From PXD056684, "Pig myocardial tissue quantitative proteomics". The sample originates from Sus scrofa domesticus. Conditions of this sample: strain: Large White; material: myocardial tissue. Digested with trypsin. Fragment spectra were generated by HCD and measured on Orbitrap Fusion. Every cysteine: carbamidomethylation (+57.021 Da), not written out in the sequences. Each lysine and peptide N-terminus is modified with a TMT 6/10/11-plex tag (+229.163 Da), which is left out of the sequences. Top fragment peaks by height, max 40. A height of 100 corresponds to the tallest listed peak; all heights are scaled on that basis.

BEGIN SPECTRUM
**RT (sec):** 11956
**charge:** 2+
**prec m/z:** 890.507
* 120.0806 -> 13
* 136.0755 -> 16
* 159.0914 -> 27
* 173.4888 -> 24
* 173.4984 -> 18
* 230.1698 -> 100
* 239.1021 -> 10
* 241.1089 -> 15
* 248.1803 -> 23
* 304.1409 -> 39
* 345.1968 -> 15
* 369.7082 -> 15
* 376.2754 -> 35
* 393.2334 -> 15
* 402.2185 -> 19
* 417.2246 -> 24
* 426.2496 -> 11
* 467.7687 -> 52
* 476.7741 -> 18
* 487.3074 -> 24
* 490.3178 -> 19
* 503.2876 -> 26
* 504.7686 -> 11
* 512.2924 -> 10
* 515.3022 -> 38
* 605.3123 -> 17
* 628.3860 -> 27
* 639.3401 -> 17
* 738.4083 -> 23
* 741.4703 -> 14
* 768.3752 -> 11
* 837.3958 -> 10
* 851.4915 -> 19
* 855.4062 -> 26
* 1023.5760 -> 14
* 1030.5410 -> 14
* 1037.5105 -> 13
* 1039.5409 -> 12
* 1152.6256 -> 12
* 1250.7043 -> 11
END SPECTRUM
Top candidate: DGIILCEFINK
Est. probability: 99%
Also possible: none found
Modifications: only the fixed ones; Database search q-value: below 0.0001; Precursor neutral mass: 1778.999 Da
What each peak is:
376.2754: y1
490.3178: y2
1039.5409: y6
1152.6256: y7
345.1968: b1
402.2185: b2
515.3022: b3
628.3860: b4
741.4703: b5
1030.5410: b7
487.3074: a3
120.0806: imm(F)
230.1698: cleaved tag